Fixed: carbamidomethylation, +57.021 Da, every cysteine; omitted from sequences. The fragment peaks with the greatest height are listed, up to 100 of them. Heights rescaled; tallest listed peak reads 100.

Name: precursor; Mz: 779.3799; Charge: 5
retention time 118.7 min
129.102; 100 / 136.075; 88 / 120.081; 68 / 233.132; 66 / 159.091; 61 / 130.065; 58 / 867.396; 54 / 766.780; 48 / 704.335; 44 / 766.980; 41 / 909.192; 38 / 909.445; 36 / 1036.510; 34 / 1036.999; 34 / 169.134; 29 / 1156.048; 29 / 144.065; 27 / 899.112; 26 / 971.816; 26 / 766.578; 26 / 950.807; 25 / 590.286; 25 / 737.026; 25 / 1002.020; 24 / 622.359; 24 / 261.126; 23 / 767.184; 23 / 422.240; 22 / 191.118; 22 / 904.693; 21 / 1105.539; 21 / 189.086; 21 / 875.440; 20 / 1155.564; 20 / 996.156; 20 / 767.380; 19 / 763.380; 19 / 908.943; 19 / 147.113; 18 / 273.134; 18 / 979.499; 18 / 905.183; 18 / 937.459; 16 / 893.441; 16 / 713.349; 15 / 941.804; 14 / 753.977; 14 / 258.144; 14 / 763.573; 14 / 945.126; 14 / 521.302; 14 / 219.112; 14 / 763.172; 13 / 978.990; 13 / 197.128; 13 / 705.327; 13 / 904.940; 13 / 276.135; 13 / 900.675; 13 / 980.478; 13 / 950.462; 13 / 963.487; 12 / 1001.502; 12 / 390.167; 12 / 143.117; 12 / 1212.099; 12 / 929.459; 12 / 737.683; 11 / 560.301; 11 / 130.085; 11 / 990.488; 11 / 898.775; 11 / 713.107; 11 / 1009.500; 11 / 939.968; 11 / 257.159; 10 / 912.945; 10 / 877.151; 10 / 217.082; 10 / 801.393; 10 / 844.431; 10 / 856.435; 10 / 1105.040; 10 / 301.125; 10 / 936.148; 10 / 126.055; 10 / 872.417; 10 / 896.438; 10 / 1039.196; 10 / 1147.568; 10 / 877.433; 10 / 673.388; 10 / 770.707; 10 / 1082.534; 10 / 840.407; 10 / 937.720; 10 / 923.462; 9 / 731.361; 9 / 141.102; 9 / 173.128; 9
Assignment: M(+15.99)LEEIM(+15.99)KYEASILTHDSSIRYLQEIYNSNNQK
Assignment confidence: probable, 90%
Lower-ranked matches: none in contention
Modifications: oxidation on M1 and oxidation on M6; Monoisotopic mass: 3891.8659 Da; Share of listed intensity explained: 42%; Cleavages seen: 14 of 31; From protein: Fibrinogen gamma chain (FGG, P02679); Organism: Homo sapiens
Fragment annotation: 129.10 = y1-H2O, 130.09 = y1-NH3, 136.08 = imm Y, 147.11 = y1, 197.13 = b2-CH4SO, 233.13 = a2, 257.16 = y2-H2O, 258.14 = y2-NH3, 261.13 = b2, 390.17 = b3, 590.29 = y5, 704.34 = y6, 737.03 = y18+++, 766.58 = p-CH4SO^5, 766.78 = p-CH4SO^5 isotope, 766.98 = p-CH4SO^5 2nd isotope, 767.18 = p-CH4SO^5 3rd isotope, 770.71 = y19+++, 867.40 = y7, 941.80 = y24+++, 971.82 = b24+++, 978.99 = y16++, 979.50 = y16++ isotope, 980.48 = y8, 996.16 = y25+++, 1009.50 = b25+++, 1036.51 = y17++, 1105.04 = y18++, 1105.54 = y18++ isotope, 1155.56 = y19++, 1212.10 = y20++

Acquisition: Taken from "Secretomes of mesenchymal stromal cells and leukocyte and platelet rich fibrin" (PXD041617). The biological source of the sample is Homo sapiens. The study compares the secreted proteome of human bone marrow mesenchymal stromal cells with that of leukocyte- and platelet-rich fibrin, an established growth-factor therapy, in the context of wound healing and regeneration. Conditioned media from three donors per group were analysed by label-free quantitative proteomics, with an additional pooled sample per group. Sample conditions: material: L-PRF conditioned medium; extract: conditioned medium, 3 kDa ultrafiltration. The peptides result from digestion with trypsin. The instrument was LTQ Orbitrap Elite, and the fragmentation method was HCD.